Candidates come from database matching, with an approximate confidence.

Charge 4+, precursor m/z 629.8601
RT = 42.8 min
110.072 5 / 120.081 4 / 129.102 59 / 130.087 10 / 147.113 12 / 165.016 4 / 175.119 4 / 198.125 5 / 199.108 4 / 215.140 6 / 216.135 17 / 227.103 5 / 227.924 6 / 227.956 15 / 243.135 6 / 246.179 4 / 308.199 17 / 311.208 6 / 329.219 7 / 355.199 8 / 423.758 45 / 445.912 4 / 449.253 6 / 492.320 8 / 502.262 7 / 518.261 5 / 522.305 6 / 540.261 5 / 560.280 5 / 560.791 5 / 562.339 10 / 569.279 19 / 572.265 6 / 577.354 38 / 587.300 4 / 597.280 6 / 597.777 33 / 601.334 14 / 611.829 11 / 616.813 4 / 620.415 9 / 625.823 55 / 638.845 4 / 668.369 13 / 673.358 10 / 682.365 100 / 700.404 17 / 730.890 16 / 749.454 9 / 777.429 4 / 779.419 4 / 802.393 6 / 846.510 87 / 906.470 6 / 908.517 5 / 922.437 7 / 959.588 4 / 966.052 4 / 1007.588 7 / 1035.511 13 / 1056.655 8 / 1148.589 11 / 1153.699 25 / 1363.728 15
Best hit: SKLEESQPTHLIPPLPEKFVVK, probability 0.99
Modifications: none
Chemical formula: C117H190N28O33
Monoisotopic mass: 2515.4050 Da
Backbone bonds with an ion: 15 of 21
Observed mass: 2515.411 Da
Interpreted peaks: immonium H at 110.072, immonium F at 120.081, y1-H2O at 129.102, y1-NH3 at 130.087, y1 at 147.113, b2-H2O at 198.125, b2-NH3 at 199.108, LE-CO internal at 215.140, b2 at 216.135, PE internal at 227.103, LE internal at 243.135, y2 at 246.179, IPP internal at 308.199, b3-H2O at 311.208, b3 at 329.219, PEK internal at 355.199, y7++ at 423.758, PTHL internal at 449.253, y4 at 492.320, b10-H2O++ at 560.280, PTHLI internal at 562.339, b10++ at 569.279, y10++ at 577.354, b5 at 587.300, PEKFV internal at 601.334, b11-H2O++ at 616.813, y5 at 620.415, b11++ at 625.823, b12-H2O++ at 673.358, b12++ at 682.365, PEKFVV internal at 700.404, b13++ at 730.890, y6 at 749.454, b14++ at 779.419, b7 at 802.393, y7 at 846.510, y8 at 959.588, y9 at 1056.655, y10 at 1153.699, b12 at 1363.728

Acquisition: Species listed for the study: Mus musculus and Heterocephalus glaber. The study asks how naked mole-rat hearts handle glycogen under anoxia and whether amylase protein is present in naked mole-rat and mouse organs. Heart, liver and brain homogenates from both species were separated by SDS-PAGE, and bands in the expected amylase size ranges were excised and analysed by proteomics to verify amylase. Tissue homogenized in RIPA, SDS-PAGE, gel bands (22-65 kDa) excised, reduced, alkylated, trypsin digested, StageTip cleanup; nanoLC C18 on Orbitrap Exploris 480 with FAIMS (-40/-60 V), DDA top 12. Experimental condition: extract: in-gel tryptic digest. Enzyme used for proteolysis: trypsin. Data were collected with HCD fragmentation on Orbitrap Exploris 480.